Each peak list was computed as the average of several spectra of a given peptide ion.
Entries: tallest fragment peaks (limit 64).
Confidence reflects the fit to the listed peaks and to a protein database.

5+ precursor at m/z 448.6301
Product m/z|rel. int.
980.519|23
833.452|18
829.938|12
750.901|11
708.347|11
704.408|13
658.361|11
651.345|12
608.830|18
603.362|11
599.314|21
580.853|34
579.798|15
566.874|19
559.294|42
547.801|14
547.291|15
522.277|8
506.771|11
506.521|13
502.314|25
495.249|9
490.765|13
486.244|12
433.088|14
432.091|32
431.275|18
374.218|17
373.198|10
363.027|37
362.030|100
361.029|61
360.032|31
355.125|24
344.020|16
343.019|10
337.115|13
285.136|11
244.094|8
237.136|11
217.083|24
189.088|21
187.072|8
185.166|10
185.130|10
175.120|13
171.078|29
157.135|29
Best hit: TDAGVHGTGQVVHFETTAQRK, 0.99
Mods: none
Chemical formula: C95H151N31O32
Backbone bonds with an ion: 14 of 20
Order not fixed by the main ion series: T1-D2, G4-V5, G7-T8, G9-Q10, Q19-K21
Peaks accounted for:
m/z 431.275: y3
m/z 502.314: y4
m/z 603.362: y5
m/z 704.408: y6
m/z 833.452: y7
m/z 980.519: y8
m/z 490.765: y8++
m/z 559.294: y9++
m/z 373.198: y9+++
m/z 608.830: y10++
m/z 658.361: y11++
m/z 750.901: y13++
m/z 829.938: y15++
m/z 599.314: y16+++
m/z 651.345: y18+++
m/z 217.083: b2
m/z 189.088: a2
m/z 244.094: int. DAG

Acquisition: Material from Escherichia coli was analysed. The peptide ions were fragmented by HCD.